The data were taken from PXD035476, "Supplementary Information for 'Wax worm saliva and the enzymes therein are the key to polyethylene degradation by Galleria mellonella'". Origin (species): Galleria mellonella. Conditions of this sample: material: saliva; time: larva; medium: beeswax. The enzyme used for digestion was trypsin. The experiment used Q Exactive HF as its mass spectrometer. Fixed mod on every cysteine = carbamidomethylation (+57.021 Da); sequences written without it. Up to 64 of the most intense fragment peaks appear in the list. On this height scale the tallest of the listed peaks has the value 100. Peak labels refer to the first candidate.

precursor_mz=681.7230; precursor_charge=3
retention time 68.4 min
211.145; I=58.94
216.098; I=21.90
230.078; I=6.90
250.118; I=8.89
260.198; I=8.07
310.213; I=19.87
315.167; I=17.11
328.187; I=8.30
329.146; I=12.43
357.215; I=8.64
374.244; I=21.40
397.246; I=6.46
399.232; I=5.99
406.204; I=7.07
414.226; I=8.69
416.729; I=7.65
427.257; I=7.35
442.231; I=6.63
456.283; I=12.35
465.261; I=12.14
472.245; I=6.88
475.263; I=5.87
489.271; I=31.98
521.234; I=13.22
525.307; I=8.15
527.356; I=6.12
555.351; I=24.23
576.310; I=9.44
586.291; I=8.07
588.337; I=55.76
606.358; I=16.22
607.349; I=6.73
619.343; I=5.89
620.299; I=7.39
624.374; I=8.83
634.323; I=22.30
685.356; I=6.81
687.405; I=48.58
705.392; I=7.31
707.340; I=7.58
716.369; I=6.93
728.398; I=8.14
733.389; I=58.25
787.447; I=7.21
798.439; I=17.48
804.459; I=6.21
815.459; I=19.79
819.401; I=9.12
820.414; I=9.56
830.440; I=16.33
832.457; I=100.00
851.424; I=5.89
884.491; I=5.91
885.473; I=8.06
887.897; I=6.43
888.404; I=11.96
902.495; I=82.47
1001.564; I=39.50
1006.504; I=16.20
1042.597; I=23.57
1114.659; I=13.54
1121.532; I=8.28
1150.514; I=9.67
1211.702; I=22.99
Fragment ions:
260.198 y2 +LK
374.244 y3 +N
489.271 y4 +D
588.337 y5 +V
687.405 y6 +V
815.459 y7 +Q
902.495 y8 +S
1001.564 y9 +V
1114.659 y10 +L
1211.702 y11 +P
606.358 y11(2+)
406.204 b3 +NYK
521.234 b4 +D
634.323 b5 +L
733.389 b6 +V
832.457 b7 +V
416.729 b7(2+)
465.261 b8(2+) +P
1042.597 b9 +L
357.215 y3-NH3
472.245 y4-NH3
798.439 y7-NH3
399.232 y7-H2O(2+)
884.491 y8-H2O
885.473 y8-NH3
716.369 b6-NH3
250.118 a2
705.392 a6
804.459 a7
211.145 int. PL
216.098 int. SQ
230.078 int. DN
310.213 int. VPL
315.167 int. VSQ
328.187 int. DLV
329.146 int. VDN
397.246 int. PLVS
427.257 int. DLVV
442.231 int. QVVD
456.283 int. KDLV
525.307 int. PLVSQ
624.374 int. PLVSQV
Suggested sequence: NYKDLVVPLVSQVVDNLK
Confidence: 99%
Calculated monoisotopic mass: 2042.1412 Da
Precursor error: +2.9 ppm
Matched intensity: 81%
Backbone bonds with an ion: 14 of 17
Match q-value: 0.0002
Protein match: Apolipophorin isoform X1 (LOC113521068, A0A6J1X726)
Position in protein: 3029-3046
Neutral mass: 2042.147 Da